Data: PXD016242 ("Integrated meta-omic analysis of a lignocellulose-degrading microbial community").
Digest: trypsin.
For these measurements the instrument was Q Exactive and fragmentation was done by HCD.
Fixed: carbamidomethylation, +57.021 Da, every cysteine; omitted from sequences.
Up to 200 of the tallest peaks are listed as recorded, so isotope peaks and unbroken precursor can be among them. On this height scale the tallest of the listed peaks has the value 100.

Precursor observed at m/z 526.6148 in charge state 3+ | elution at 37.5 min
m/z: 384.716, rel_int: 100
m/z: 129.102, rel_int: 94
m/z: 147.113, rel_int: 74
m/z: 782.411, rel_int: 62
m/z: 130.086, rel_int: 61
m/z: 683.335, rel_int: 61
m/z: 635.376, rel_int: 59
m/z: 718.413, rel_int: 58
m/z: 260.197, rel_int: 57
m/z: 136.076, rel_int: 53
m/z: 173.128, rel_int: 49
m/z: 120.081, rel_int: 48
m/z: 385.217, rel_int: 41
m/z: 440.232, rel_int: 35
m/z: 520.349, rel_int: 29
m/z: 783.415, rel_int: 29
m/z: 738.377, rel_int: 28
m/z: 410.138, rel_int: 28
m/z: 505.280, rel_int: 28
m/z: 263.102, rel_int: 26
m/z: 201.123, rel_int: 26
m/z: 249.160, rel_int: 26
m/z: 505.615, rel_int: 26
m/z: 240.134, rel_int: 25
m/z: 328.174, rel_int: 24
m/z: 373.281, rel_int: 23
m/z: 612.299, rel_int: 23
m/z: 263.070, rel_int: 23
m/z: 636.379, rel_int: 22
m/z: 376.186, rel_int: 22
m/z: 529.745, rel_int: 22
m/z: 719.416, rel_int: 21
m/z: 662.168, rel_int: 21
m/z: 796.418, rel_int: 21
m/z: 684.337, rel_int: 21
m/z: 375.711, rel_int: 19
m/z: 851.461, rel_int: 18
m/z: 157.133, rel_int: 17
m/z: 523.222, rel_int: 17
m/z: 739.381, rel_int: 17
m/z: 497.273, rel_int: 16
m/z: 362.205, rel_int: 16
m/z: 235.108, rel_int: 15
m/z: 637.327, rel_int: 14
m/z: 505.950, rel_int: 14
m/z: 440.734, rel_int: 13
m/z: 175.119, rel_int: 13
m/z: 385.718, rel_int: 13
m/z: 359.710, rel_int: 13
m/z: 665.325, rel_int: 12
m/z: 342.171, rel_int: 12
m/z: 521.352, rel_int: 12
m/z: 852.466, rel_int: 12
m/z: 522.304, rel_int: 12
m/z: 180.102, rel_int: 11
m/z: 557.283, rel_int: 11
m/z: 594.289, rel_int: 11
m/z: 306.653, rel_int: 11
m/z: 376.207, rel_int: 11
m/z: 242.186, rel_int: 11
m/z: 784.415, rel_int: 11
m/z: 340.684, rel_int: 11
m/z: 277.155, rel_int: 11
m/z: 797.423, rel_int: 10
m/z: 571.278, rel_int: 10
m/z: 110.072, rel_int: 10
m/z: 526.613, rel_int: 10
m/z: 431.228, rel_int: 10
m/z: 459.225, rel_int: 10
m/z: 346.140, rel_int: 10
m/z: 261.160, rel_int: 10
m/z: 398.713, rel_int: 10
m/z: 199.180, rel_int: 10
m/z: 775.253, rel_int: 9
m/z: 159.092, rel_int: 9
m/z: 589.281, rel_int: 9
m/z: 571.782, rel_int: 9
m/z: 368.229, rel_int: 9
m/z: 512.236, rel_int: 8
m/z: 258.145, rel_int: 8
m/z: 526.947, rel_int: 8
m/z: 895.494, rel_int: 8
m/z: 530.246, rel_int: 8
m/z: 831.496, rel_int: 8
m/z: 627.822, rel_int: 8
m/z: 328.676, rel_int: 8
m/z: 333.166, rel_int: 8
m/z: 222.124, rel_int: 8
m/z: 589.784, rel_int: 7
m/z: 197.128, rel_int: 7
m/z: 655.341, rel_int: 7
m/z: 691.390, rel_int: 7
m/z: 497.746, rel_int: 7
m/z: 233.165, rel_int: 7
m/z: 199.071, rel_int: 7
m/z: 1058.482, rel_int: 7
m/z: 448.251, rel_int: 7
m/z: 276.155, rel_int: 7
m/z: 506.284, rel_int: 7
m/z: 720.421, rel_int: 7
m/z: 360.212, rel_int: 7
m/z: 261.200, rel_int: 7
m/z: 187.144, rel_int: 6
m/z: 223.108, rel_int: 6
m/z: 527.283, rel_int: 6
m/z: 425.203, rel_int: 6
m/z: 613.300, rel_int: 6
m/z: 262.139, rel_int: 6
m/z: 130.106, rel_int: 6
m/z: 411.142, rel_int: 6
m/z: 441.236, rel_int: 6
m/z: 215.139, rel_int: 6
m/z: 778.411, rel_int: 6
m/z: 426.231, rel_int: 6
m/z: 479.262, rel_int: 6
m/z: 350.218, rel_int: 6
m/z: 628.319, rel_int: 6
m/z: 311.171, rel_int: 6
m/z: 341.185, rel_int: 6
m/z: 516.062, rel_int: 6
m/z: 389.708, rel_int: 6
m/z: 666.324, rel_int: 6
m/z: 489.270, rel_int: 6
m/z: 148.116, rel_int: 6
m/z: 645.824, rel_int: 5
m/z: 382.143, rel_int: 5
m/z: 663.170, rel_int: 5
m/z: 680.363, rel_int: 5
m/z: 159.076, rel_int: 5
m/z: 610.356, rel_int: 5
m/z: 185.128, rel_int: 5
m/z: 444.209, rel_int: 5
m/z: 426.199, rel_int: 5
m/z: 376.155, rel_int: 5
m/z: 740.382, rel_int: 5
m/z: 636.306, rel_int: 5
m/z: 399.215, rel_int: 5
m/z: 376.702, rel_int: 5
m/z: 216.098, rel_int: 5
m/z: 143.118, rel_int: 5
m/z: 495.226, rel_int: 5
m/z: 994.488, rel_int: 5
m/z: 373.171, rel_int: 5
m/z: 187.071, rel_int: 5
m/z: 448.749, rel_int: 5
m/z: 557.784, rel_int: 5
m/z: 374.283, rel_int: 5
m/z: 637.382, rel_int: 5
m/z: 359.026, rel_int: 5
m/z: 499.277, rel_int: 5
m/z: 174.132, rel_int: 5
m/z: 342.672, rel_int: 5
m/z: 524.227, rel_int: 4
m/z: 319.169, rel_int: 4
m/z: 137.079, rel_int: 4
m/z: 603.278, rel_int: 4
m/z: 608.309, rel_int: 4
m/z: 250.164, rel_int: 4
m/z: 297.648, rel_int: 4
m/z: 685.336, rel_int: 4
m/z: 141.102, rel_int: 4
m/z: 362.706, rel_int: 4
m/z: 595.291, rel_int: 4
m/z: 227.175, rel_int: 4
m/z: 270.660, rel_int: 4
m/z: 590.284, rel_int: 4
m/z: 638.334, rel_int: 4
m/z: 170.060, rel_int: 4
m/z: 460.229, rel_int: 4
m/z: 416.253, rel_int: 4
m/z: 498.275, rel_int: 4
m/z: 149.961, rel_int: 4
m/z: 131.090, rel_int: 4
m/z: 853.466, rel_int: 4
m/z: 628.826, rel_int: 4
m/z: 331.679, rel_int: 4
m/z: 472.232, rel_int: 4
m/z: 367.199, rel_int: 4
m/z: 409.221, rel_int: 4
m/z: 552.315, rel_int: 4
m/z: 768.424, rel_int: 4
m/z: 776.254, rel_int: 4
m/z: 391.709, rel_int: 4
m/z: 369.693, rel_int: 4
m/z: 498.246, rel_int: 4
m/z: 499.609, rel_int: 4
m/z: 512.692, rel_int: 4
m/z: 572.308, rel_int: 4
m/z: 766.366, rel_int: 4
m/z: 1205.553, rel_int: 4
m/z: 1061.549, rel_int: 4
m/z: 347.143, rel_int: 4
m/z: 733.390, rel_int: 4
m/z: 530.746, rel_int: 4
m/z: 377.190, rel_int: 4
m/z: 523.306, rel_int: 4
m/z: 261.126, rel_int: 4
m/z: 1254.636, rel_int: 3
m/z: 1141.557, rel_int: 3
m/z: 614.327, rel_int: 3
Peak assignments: F immonium (120.08); y1-H2O (129.10); y1-NH3 (130.09); y1-H2O M+1 (130.11); y1-NH3 M+1 (131.09); y1 (147.11); y1 M+1 (148.12); y3^2+ (187.14); b2-H2O (222.12); b2-NH3 (223.11); b2 (240.13); y2-H2O (242.19); y2 (260.20); y2 M+1 (261.20); b5-H2O^2+ (297.65); b5^2+ (306.65); b6-H2O^2+ (333.17); b6^2+ (342.17); b6^2+ M+1 (342.67); b3-H2O (350.22); y6-CH4SO^2+ (359.71); y6-CH4SO^2+ M+1 (360.21); b3 (368.23); KED internal (373.17); y3 (373.28); y3 M+1 (374.28); LM(+15.99)D internal (376.16); DFL internal (376.19); DFL internal M+1 (377.19); b7-H2O^2+ (389.71); y6^2+ (391.71); b7^2+ (398.71); b7^2+ M+1 (399.22); M(+15.99)DF internal (410.14); M(+15.99)DF internal M+1 (411.14); y7-CH4SO^2+ (416.25); KEDA internal (444.21); y7^2+ (448.25); y7^2+ M+1 (448.75); b8^2+ (472.23); b4-H2O (479.26); DFLL internal (489.27); b4 (497.27); b4 M+1 (498.28); prec-CH4SO^3+ (505.28); prec-CH4SO^3+ M+1 (505.62); prec-CH4SO^3+ M+2 (505.95); prec-CH4SO^3+ M+3 (506.28); y4 (520.35); y4 M+1 (521.35); LM(+15.99)DF internal (523.22); LM(+15.99)DF internal M+1 (524.23); prec^3+ (526.61); prec^3+ M+1 (526.95); prec^3+ M+2 (527.28); b9^2+ (529.75); b9^2+ M+1 (530.25); b9^2+ M+2 (530.75); b5-H2O (594.29); b5-H2O M+1 (595.29); b10^2+ (603.28); b5 (612.30); b5 M+1 (613.30); y5 (635.38); y5 M+1 (636.38); y5 M+2 (637.38); a6 (655.34); b6-H2O (665.33); b6-H2O M+1 (666.32); b6 (683.34); b6 M+1 (684.34); b6 M+2 (685.34); y6-CH4SO (718.41); y6-CH4SO M+1 (719.42); y6-CH4SO M+2 (720.42); a7 (768.42); b7-H2O (778.41); y6 (782.41); y6 M+1 (783.42); y6 M+2 (784.42); b7 (796.42); b7 M+1 (797.42); y7-CH4SO (831.50); y7 (895.49); b9-CH4SO (994.49); b9 (1058.48); b10-CH4SO (1141.56); b10 (1205.55); b11-CH4SO (1254.64)
Peptide: (-17.03)-QKKEDALM(+15.99)DFLLK, 99%
Mods: cyclisation to pyroglutamate on the N-terminus and oxidation on M8
Formula: C71H116N16O22S
Share of listed intensity explained: 54%
Bonds covered: 11 of 12
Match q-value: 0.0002
Precursor neutral mass: 1576.823 Da
Residues the ladder does not order: Q1-K2